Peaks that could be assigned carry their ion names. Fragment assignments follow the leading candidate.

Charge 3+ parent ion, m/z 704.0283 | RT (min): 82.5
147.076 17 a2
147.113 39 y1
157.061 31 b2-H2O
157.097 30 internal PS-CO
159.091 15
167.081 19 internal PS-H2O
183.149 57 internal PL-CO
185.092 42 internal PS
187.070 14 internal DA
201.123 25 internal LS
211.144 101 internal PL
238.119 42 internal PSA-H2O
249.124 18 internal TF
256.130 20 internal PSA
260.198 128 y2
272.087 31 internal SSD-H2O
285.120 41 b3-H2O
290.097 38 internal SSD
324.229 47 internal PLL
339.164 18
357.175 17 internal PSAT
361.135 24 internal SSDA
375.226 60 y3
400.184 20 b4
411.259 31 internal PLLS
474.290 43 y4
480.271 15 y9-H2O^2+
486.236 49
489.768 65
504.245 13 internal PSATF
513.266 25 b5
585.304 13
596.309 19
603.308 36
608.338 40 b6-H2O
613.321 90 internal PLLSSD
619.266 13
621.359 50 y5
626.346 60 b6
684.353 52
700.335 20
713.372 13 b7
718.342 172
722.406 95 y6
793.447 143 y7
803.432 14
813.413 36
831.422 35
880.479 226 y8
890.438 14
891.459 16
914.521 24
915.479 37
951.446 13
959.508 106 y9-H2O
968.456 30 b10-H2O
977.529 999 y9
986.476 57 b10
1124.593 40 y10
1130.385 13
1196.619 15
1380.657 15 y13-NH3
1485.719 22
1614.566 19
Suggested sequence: SSQPLLSSDAFPSATFVDLK (firm)
Modified residues: none
Chemical formula: C95H148N22O32
Error: +0.0 ppm
Matched intensity: 80%
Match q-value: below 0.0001
Protein's organism: Sordaria macrospora
Precursor neutral mass: 2109.063 Da
Order taken from the database: S1-P4, S8-A10

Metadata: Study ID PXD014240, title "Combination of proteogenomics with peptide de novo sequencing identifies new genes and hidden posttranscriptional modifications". Origin (species): Sordaria macrospora. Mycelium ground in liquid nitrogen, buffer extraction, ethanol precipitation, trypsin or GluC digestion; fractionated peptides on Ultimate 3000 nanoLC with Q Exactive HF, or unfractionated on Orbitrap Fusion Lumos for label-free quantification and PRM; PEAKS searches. The sample: strain: R19027 (wild type); genotype: wild type; genome: PRJNA391581; material: mycelium; time: 7 days; medium: BMM liquid medium; method: trypsin digestion, pH 8. The peptides come from proteins digested with trypsin.